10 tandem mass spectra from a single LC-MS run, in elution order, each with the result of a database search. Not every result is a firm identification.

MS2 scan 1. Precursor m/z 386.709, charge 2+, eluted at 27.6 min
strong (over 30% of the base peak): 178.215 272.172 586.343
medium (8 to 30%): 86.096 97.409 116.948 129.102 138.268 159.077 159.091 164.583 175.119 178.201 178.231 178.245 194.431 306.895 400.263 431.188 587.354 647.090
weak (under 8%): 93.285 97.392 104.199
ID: no confident match
Precursor neutral mass: 771.403 Da

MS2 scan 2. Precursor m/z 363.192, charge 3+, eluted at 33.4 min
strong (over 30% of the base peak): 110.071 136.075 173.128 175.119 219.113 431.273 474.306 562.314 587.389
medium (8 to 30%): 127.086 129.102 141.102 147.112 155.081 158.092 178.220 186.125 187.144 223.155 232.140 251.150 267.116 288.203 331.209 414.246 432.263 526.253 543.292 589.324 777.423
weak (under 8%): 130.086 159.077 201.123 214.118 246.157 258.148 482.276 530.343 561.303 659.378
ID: no peptide assigned
Precursor neutral mass: 1086.554 Da

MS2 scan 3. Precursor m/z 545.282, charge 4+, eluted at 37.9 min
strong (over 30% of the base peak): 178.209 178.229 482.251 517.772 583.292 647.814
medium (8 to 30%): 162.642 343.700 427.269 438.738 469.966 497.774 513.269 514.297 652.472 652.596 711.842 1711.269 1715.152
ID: no peptide assigned
Precursor neutral mass: 2177.099 Da

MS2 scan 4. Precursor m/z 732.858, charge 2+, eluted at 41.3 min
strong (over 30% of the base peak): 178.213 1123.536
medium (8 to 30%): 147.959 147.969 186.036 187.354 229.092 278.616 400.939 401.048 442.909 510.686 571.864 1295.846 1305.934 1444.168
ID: NNLPSNDSSK[GG]FK (0.55)
Precursor neutral mass: 1463.701 Da
Fragment ions: {"229.092": "b2", "1123.536": "y9"}

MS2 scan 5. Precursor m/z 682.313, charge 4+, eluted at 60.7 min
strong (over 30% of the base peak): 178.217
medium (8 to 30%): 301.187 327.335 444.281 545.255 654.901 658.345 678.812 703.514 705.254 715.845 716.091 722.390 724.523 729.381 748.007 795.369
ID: M[Oxidation]HQSAM[Oxidation]YELC[Carbamidomethyl]QGMHQISLQFVR (0.25); M[Oxidation]HQSAMYELC[Carbamidomethyl]QGM[Oxidation]HQISLQFVR (0.05)
Precursor neutral mass: 2725.223 Da
Fragment ions (top candidate): {"658.345": "y11++", "722.390": "y12++"}

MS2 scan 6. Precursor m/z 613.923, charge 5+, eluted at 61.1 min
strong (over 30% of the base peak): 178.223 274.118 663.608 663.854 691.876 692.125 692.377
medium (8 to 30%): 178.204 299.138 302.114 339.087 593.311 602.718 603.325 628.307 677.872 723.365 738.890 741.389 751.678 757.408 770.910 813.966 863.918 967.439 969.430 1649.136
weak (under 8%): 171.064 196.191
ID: unassigned
Precursor neutral mass: 3064.579 Da

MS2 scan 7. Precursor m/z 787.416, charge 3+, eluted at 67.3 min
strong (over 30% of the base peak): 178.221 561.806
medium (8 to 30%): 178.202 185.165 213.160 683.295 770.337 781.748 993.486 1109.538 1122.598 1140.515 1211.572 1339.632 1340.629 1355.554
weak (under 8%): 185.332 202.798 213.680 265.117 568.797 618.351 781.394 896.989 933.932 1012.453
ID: unknown
Precursor neutral mass: 2359.226 Da

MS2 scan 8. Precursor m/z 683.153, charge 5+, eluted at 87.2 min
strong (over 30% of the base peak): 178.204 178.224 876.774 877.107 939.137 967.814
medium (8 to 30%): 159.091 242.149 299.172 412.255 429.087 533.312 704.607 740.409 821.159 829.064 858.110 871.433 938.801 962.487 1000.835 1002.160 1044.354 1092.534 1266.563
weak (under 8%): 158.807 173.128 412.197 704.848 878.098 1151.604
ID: unassigned
Precursor neutral mass: 3410.729 Da

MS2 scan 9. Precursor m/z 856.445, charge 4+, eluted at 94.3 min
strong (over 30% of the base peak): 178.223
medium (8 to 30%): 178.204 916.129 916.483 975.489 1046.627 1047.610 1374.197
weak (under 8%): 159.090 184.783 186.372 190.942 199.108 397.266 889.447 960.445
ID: no peptide assigned
Precursor neutral mass: 3421.751 Da

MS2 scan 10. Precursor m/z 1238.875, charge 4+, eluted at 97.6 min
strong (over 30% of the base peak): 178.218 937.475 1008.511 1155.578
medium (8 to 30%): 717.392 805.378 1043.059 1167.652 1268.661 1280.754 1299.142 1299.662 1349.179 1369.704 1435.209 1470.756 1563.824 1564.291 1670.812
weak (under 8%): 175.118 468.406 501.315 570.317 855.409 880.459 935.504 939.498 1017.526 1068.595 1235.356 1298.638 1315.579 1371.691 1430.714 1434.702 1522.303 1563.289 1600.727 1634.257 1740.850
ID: unassigned
Precursor neutral mass: 4951.471 Da

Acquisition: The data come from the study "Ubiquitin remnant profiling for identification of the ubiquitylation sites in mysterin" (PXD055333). Organism of origin: Homo sapiens. Sample conditions: strain: HEK293T; material: cells; genotype: mysterin wild type overexpression; extract: K-ε-GG ubiquitin remnant peptide enrichment. The digesting enzyme was trypsin. The mass spectrometer used was Orbitrap Fusion Lumos, with HCD as the fragmentation method.